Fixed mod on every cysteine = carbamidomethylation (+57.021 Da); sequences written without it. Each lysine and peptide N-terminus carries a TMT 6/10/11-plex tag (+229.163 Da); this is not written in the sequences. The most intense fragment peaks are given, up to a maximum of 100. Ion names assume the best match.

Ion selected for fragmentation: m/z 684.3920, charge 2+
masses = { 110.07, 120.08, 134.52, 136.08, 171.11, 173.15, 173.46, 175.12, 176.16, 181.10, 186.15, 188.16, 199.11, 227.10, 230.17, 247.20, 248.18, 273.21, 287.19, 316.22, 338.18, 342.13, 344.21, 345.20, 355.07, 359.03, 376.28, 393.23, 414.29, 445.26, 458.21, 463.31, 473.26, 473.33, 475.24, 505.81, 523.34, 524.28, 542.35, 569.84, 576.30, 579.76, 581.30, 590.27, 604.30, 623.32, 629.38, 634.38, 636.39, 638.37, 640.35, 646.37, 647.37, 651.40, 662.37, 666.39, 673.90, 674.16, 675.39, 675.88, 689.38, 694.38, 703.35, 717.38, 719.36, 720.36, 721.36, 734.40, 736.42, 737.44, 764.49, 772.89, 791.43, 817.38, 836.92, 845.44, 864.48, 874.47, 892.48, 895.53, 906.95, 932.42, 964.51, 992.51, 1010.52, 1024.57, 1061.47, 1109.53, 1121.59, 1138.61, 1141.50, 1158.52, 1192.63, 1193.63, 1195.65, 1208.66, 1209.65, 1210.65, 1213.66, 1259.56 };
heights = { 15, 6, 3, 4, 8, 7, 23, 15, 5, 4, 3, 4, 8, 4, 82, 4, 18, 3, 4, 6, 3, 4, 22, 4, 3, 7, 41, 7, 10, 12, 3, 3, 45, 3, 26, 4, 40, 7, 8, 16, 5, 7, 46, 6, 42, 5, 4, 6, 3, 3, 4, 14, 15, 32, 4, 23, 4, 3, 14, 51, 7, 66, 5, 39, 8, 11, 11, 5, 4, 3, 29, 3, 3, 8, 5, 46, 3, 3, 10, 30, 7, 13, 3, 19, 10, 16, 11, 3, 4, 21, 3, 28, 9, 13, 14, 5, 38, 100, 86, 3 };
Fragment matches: 120.08: imm(F); 230.17: cleaved tag; 316.22: a_1; 344.21: b_1; 376.28: y_1; 445.26: a_2; 473.26: b_2; 523.34: y_2; 576.30: a_3; 604.30: b_3; 634.38: y_3-NH3; 651.40: y_3; 675.39: p-H2O²⁺; 675.88: p-NH3²⁺; 689.38: a_4; 717.38: b_4; 764.49: y_4; 845.44: b_5; 895.53: y_5; 964.51: a_6; 992.51: b_6; 1024.57: y_6
Proposed sequence: NEMLQFK
Match probability: 99%
Elemental formula: C56[13C]8H104N12[15N]2O16S; Matched intensity: 40%; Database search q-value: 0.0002; Order not fixed by the main ion series: none
Probable second peptide in the scan: YMGLPTPEDNLDHYR [z=3] - 175.12: y_1; 338.18: y_2; 475.24: y_3; 524.28: b_2; 581.30: b_3; 590.27: y_4; 694.38: b_4; 703.35: y_5; 791.43: b_5; 892.48: b_6; 932.42: y_7; 1061.47: y_8; 1158.52: y_9; 1259.56: y_10

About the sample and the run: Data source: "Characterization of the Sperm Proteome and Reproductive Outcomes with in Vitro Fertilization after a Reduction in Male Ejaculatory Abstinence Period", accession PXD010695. Source species: Homo sapiens. Sample conditions: material: sperm from semen; clinical group: normal. Enzyme: trypsin. Setup: Orbitrap Fusion, HCD.